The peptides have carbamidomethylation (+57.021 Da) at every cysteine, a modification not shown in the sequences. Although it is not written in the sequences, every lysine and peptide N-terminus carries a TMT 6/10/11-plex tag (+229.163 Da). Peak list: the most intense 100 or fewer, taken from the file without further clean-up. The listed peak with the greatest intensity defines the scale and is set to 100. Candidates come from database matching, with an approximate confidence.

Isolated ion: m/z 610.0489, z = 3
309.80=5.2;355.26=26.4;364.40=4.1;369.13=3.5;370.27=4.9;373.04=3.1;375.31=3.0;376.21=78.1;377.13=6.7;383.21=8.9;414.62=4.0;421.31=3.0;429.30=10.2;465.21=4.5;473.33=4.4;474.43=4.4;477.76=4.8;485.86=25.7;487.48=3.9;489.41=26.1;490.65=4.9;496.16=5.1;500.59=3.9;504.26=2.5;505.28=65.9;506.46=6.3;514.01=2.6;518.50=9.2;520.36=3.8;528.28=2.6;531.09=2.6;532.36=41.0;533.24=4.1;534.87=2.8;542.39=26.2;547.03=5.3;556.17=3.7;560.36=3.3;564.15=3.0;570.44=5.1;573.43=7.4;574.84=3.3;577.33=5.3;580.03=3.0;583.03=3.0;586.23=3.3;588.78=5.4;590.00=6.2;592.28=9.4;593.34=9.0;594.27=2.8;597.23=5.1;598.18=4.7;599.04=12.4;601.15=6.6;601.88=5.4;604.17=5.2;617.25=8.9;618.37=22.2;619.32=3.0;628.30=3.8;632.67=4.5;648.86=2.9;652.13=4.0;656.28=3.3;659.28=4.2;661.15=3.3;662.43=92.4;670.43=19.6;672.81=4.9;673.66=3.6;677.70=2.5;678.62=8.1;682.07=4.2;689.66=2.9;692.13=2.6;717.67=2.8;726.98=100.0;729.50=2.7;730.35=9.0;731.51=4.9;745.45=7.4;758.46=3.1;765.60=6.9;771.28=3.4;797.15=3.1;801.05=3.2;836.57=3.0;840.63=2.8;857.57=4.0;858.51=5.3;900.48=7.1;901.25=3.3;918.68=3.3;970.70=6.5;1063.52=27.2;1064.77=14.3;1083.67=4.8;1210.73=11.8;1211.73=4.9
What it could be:
#1 AVAATDVLLQQIK [0.99]
Molecular formula: C77[13C]8H148N18[15N]2O23; Calculated mass: 1827.1235 Da; Intensity explained: 34%; Bonds covered: 7 of 12; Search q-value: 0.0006; Protein: RNA polymerase II subunit A C-terminal domain phosphatase (PAPYR_11774, A0ABQ8U335); Location: 790-802; Residues whose order the peaks leave open: A1-D6
Annotation: y1 (376.21); y1 isotope (377.13); b7^2 (429.30); b8^2 (485.86); y2 (489.41); b4 or b9^2 (542.39); y3 (617.25); b11^2 or y10-H2O^2 (670.43); b12^2 (726.98); y4 (745.45); b6 (758.46); b7 (857.57); y5 (858.51); b8 (970.70); b9 (1083.67)

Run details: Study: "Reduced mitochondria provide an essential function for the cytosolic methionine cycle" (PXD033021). Origin (species): Paratrimastix pyriformis. Sample conditions: material: cells; tmt channels: differential centrifugation subcellular fractions (LOPIT). The peptides result from digestion with trypsin. Data were collected with CID fragmentation on Orbitrap Fusion. Fragments were measured at unit resolution, so match them within 0.5 m/z.